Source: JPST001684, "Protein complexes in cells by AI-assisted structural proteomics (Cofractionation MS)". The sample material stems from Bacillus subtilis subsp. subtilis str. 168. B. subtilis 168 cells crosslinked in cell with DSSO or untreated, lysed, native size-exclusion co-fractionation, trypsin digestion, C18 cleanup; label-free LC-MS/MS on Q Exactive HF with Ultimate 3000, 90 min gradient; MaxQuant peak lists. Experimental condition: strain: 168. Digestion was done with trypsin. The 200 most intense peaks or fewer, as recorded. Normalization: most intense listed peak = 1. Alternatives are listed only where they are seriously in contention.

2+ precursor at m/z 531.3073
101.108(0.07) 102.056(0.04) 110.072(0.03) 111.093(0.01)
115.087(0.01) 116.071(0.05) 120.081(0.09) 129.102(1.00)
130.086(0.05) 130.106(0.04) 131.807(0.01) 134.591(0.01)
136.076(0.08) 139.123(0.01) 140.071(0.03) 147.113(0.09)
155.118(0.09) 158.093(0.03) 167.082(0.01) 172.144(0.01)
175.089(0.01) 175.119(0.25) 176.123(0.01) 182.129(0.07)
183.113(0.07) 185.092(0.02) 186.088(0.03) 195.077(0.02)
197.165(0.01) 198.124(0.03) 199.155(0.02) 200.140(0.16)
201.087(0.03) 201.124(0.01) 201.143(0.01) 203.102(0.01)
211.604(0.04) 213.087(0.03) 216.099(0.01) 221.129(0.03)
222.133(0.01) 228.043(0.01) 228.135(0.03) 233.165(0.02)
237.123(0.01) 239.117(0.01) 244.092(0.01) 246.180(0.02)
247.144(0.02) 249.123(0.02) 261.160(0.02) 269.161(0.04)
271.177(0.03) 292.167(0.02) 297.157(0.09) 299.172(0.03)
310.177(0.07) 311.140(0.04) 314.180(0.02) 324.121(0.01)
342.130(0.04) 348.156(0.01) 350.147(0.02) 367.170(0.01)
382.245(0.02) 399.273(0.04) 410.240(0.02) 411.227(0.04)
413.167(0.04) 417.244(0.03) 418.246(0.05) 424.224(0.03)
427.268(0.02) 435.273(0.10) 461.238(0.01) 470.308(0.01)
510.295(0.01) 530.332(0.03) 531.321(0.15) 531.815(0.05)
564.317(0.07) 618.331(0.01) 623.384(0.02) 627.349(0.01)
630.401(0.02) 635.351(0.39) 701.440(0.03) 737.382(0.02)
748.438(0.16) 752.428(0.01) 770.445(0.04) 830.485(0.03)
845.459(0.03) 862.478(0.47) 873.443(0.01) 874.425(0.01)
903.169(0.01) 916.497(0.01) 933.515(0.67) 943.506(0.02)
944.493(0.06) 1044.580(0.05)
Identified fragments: 175.12 = y1, 435.27 = y3, 564.32 = y4, 635.35 = y5, 748.44 = y6, 862.48 = y7, 933.52 = y8, 200.14 = b2, 314.18 = b3, 427.27 = b4, 627.35 = b6, 158.09 = y1-NH3, 271.18 = y2-NH3, 418.25 = y3-NH3, 618.33 = y5-NH3, 845.46 = y7-NH3, 916.50 = y8-NH3, 182.13 = b2-H2O, 183.11 = b2-NH3, 297.16 = b3-NH3, 410.24 = b4-NH3, 101.11 = a1, 172.14 = a2, 399.27 = a4, 186.09 = int AN, 201.09 = int AE, 228.14 = int NL, 233.17 = int FI-CO, 261.16 = int FI, 299.17 = int ANL, 348.16 = int AEF, 461.24 = int LAEF, 102.06 = imm E, 120.08 = imm F, 176.12 = y1 iso1, 201.14 = b2 iso1
Putative IDs: {"KANLAEFIR": "99%"}
Elemental formula: C48H80N14O13; Monoisotopic mass: 1060.6029 Da; Cleavages seen: 7 of 8; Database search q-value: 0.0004; Protein: Diacylglycerol kinase (dagK, O31502); Protein positions: 226-234; Taxon: Bacillus subtilis; Precursor neutral mass: 1060.600 Da